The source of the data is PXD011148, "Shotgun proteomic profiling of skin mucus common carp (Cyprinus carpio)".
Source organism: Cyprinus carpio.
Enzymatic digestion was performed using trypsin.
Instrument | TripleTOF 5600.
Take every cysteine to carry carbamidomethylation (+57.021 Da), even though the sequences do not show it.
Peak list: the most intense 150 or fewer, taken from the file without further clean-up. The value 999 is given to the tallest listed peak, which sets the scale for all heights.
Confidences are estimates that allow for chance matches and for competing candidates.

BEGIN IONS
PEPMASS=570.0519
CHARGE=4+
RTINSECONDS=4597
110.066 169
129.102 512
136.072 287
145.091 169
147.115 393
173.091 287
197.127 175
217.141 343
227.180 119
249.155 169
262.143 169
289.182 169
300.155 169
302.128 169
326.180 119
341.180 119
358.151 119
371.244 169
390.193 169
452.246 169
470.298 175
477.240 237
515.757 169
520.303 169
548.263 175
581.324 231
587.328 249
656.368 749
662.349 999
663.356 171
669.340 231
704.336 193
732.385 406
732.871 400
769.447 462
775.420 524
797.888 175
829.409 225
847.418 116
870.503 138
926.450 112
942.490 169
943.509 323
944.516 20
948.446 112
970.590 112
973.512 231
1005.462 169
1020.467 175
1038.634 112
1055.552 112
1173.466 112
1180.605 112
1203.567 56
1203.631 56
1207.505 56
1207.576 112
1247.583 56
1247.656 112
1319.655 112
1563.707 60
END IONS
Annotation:
147.115: y1 +K
262.143: y2 +D
390.193: y3 +Q
477.240: y4 +S
662.349: y6 +GK
300.155: b3 +GEL
656.368: b6 +KDL
769.447: b7 +L
870.503: b8 +T
129.102: y1-H2O
587.328: y5-H2O
1319.655: y12-NH3
669.340: b13-H2O(2+)
470.298: int(LKDL)
663.356: y6 iso1
Best hit: GELKDLLTAELGDIFGKSQDK
Probability correct: 90%
Alternatives: n/a
Elemental formula: C100H165N25O35; Calculated monoisotopic mass: 2276.1900 Da; Explained intensity: 38%; Residues whose order the peaks leave open: G1-L3, K4-L6, A9-F15, G16-K17